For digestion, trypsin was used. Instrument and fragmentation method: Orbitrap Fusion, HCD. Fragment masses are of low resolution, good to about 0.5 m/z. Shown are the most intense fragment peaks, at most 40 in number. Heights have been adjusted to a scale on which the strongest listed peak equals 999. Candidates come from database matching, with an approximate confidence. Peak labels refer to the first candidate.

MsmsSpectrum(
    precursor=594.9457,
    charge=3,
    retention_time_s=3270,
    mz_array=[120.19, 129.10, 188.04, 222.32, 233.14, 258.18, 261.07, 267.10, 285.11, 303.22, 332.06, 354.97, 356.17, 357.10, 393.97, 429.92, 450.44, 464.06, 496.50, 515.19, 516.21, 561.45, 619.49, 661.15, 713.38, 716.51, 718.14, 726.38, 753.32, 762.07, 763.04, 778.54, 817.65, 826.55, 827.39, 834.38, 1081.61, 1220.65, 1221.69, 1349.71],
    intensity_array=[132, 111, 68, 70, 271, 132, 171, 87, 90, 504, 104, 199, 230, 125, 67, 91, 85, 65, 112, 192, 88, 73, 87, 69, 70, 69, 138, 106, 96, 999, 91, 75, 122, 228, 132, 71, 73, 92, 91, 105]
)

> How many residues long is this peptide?
A total of 15 residues.

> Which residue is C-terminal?
Arginine, symbol R.

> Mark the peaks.
303.22 → y2 +QR
515.19 → y4 +PD
258.18 → y4^2+
716.51 → y6 +SN
393.97 → y7^2+ +A
1081.61 → y9 +FF
619.49 → y10^2+ +R
726.38 → y12^2+ +VD
762.07 → y13^2+ +A
826.55 → y14^2+ +E
261.07 → b2 +ME
332.06 → b3 +A
285.11 → y2-H2O
1220.65 → y10-NH3
817.65 → y14-H2O^2+
233.14 → a2
753.32 → y13-NH3^2+ or y13-H2O^2+
120.19 → Imm-F
516.21 → y4 M+1

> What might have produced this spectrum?
MEAVDRFFASNPDQR
Confidence: very strong

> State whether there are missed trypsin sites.
The chain stayed uncut after R6, which makes 1.

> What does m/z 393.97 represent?
What appears at m/z 393.97 is y7^2+, namely the last 7 residues (ASNPDQR), charge 2+.